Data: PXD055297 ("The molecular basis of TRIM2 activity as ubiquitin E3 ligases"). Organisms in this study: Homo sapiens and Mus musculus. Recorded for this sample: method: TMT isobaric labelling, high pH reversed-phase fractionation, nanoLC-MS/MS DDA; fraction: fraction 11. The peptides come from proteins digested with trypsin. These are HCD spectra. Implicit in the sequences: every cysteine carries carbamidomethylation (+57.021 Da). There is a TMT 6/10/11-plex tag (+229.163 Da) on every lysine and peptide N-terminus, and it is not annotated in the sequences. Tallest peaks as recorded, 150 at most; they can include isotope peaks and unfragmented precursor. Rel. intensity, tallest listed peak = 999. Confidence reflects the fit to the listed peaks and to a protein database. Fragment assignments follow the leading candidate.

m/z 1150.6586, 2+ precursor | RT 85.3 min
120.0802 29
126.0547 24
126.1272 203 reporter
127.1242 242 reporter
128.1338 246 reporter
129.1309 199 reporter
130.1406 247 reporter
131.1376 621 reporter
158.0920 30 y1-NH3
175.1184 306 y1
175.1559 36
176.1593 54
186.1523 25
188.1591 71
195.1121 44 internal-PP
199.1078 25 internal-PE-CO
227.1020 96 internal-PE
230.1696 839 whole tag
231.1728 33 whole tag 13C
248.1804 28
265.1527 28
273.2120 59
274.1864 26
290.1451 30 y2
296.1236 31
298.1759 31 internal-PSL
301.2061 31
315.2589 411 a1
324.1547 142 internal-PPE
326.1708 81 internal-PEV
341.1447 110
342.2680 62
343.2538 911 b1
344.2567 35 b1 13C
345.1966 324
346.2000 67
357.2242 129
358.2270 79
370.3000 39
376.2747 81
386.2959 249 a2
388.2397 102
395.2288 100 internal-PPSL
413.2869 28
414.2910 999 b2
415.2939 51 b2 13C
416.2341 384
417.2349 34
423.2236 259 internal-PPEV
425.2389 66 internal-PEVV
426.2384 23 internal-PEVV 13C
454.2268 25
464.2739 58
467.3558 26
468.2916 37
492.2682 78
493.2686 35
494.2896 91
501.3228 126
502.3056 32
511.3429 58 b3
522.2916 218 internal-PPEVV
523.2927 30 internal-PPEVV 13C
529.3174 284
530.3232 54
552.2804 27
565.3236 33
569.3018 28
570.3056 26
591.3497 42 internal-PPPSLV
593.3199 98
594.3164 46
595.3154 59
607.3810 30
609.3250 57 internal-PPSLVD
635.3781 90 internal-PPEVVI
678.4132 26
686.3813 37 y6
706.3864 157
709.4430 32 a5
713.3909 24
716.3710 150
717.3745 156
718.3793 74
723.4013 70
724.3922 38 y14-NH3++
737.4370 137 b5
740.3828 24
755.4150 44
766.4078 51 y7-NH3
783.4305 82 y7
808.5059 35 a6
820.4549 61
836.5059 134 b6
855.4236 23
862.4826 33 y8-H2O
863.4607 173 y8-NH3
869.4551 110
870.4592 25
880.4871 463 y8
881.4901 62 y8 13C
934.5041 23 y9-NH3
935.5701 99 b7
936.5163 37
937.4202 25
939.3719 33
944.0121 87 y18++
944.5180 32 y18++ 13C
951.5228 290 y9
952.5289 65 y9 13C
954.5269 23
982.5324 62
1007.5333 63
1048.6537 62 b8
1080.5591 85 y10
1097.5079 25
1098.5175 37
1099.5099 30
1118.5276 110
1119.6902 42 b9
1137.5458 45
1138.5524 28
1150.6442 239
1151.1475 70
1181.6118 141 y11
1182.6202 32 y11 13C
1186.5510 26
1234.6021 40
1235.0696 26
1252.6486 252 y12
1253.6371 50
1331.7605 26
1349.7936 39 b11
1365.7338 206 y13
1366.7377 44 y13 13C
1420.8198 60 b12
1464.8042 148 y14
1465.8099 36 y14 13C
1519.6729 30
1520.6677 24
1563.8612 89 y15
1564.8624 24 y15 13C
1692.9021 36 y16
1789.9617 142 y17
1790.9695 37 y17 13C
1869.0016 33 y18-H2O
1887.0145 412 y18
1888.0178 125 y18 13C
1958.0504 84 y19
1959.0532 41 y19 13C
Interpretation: LAPPEVVIATEAPPPSLVDR, very strong
PTMs: only the fixed ones
Molecular formula: C102[13C]4H175N24[15N]O31
Calculated monoisotopic mass: 2299.2990 Da
Precursor mass error: +1.6 ppm
Intensity explained: 69%
Bonds covered: 16 of 19
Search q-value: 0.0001
Source protein: Protein Abitram (Abitram, Q80ZQ9)
Species: Mus musculus
Precursor neutral mass: 2299.303 Da
Order taken from the database: P15-V18